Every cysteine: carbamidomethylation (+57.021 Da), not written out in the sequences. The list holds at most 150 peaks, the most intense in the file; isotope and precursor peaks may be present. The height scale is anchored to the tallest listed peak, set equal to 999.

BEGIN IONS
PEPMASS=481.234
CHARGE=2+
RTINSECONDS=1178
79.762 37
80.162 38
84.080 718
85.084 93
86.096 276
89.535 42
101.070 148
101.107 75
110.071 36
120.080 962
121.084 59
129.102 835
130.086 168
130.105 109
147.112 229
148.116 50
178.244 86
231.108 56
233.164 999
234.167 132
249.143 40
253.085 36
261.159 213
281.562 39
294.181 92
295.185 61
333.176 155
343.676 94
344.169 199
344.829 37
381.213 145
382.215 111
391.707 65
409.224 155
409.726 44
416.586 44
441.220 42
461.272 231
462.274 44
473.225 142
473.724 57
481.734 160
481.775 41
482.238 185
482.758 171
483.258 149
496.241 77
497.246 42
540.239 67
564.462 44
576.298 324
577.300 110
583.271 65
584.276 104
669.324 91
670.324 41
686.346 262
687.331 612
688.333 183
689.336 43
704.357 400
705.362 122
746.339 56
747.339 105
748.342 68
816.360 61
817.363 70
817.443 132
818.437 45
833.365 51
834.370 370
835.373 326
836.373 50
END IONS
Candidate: KSYSN[Deamidated]SFK [0.98]
Molecular formula: C43H64N10O15; Intensity explained: 32%; Precursor neutral mass: 960.453 Da; Order not fixed by the main ion series: none
Assigned peaks: 147.11 y1 | 294.18 y2 | 381.21 y3 | 496.24 y4 | 583.27 y5 | 746.34 y6 | 833.37 y7 | 129.10 y1-H2O | 130.09 y1-NH3 | 101.11 a1 | 84.08 immonium K-NH3 | 120.08 immonium F | 85.08 immonium K-NH3 M+1 | 121.08 immonium F M+1 | 130.11 y1-H2O M+1 | 148.12 y1 M+1 | 497.25 y4 M+1

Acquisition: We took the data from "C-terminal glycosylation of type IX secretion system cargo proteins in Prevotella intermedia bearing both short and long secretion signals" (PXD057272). Organism(s): Prevotella intermedia ATCC 25611 = DSM 20706. Recorded for this sample: strain: ATCC 25611; medium: brain-heart infusion and tryptic soy broth with hemin, vitamin K and cysteine; time: 24 h growth. Digestion of the proteins employed trypsin. Spectra were acquired by HCD fragmentation; the instrument was Orbitrap Fusion Lumos.